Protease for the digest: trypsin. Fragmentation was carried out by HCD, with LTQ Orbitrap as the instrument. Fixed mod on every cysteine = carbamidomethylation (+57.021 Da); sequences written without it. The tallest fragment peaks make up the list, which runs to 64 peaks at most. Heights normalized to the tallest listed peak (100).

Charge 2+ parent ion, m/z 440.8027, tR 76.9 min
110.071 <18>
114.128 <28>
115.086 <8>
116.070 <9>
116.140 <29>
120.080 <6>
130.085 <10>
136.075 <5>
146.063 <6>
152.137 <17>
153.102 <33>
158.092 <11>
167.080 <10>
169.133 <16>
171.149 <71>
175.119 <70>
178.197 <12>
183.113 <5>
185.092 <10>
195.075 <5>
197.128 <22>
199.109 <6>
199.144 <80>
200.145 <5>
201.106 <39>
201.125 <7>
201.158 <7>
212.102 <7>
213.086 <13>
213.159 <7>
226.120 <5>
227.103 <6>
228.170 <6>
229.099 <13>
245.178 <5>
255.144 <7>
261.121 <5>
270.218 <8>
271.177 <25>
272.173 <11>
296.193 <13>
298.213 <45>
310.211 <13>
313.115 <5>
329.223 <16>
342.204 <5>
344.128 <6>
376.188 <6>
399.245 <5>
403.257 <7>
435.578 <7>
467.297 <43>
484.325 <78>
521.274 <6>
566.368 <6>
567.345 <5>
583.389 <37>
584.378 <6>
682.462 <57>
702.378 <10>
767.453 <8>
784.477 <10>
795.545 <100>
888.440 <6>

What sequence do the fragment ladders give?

Precursor neutral mass is 879.591 Da (m/z 440.8027, charge state 2+).

y ions, from the C-terminus, starting at water plus a proton (19.018):
y1 175.119: +156.101 = R
y(n) 484.325: +309.206 = a gap (residues unknown)
y(n) 583.389: +99.064 = V
y(n) 682.462: +99.073 = V
y(n) 795.545: +113.083 = L/I
Step from the final y ion to the whole peptide (MH+): 85.05 = G with the terminal +28.03

b ions read from the N-terminal end; the starting point is a proton (1.007):
b2 199.144: +198.137 = maybe V + V
b3 298.213: +99.069 = V

Result: [Dimethyl]-GLVV<309.206>R, incomplete where a mass is shown. I and L are not distinguished.

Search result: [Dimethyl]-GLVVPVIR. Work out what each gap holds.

309.206 = PVI (calculated 309.205)
The peptide's calculated mass is 879.591 Da.

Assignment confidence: 90%
Peak identities:
158.09,y1-NH3
169.13,internal-VP-CO
171.15,a2
175.12,y1
197.13,internal-VP
199.14,b2
213.16,internal-LV
270.22,a3
271.18,y2-NH3
298.21,b3
310.21,internal-PVI
467.30,y4-NH3
484.33,y4
566.37,y5-NH3
583.39,y5
682.46,y6
795.55,y7